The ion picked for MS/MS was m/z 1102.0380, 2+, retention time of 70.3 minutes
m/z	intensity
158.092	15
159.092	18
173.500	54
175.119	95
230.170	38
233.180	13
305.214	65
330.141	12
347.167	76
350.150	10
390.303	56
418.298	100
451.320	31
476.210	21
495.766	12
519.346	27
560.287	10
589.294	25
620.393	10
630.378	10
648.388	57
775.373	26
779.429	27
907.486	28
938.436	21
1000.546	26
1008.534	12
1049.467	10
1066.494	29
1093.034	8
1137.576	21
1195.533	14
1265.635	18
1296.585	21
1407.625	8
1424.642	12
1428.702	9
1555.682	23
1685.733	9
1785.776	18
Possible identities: {"(tmtpro)-LTEMQTEQYWIEGDR": "very strong"}
Mods: a TMTpro tag on the N-terminus
Monoisotopic mass: 2202.0588 Da
Error: +1.2 ppm
Cleavages seen: 13 of 14
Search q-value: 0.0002
Order not fixed by the main ion series: G13-D14
Assigned peaks: 158.092 y1-NH3 | 159.092 imm(W) | 175.119 y1 | 305.214 whole tag | 330.141 y3-NH3 | 347.167 y3 | 350.150 int YW | 390.303 a1 | 418.298 b1 | 476.210 y4 | 519.346 b2 | 589.294 y5 | 620.393 a3 | 630.378 b3-H2O | 648.388 b3 | 775.373 y6 | 779.429 b4 | 907.486 b5 | 938.436 y7 | 1008.534 b6 | 1049.467 y8-NH3 | 1066.494 y8 | 1093.034 precursor-H2O++ | 1137.576 b7 | 1195.533 y9 | 1265.635 b8 | 1296.585 y10 | 1407.625 y11-NH3 | 1424.642 y11 | 1428.702 b9 | 1555.682 y12 | 1785.776 y14

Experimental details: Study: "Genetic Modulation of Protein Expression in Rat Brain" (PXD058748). The sample was prepared from Rattus norvegicus. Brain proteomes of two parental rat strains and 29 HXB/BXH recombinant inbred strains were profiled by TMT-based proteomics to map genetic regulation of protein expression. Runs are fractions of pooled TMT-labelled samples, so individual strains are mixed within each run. Recorded for this sample: material: whole brain. Proteolysis was carried out with trypsin. Spectra from Orbitrap Fusion, fragmentation method HCD.